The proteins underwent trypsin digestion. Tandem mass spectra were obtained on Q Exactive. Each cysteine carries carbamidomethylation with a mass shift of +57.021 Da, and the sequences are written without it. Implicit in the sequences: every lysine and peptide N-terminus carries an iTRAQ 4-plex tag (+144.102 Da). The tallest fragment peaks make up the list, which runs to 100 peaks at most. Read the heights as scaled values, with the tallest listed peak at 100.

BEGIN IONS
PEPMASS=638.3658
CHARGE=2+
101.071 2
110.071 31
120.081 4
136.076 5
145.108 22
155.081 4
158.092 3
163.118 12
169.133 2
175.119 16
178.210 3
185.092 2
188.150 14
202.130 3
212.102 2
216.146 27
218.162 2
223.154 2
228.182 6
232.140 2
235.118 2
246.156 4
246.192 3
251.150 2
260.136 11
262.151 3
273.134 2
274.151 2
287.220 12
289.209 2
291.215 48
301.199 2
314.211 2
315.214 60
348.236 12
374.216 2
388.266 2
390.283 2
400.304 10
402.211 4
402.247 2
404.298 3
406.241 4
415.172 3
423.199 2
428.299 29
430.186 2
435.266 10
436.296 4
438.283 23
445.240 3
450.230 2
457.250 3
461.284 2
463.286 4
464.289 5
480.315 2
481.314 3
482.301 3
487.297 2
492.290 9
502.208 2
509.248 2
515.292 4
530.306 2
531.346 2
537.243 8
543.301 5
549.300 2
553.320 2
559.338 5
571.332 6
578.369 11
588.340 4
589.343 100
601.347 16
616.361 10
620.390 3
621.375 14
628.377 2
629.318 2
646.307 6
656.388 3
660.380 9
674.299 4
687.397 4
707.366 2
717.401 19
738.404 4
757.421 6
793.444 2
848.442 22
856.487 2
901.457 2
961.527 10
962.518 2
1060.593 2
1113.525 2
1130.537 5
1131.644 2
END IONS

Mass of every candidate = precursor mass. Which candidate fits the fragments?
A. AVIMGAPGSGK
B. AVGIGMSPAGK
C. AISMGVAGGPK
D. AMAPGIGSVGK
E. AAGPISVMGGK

AVIMGAPGSGK, listed as A. b and y ions matched: 16 for A, 6 for B, 4 for C, 4 for D and 4 for E.

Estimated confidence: 0.90
Annotation:
mz,ion
291.215,y1
348.236,y2
435.266,y3
492.290,y4
589.343,y5
660.380,y6
717.401,y7
848.442,y8
961.527,y9
1060.593,y10
216.146,b1
315.214,b2
428.299,b3
559.338,b4
616.361,b5
687.397,b6
571.332,y5-H2O
188.150,a1
287.220,a2
400.304,a3
531.346,a4
155.081,PG internal
145.108,cleaved tag